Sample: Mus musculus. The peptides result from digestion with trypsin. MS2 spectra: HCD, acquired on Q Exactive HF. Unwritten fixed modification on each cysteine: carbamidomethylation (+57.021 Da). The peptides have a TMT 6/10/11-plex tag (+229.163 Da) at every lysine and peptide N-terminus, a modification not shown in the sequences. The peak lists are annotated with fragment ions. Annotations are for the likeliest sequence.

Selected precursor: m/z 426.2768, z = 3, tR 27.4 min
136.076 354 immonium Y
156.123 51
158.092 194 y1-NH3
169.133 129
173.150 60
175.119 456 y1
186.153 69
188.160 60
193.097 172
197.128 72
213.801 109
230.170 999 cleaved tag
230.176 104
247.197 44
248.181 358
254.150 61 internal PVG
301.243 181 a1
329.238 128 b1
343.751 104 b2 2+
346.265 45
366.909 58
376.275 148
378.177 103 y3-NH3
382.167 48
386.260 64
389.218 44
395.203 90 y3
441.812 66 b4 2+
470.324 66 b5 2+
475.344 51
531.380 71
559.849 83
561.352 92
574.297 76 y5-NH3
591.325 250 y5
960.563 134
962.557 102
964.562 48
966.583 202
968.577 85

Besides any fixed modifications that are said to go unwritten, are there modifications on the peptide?
The answer is no.

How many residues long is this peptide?
7 residues in total.

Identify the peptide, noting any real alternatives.
VKPVGYR (almost certain)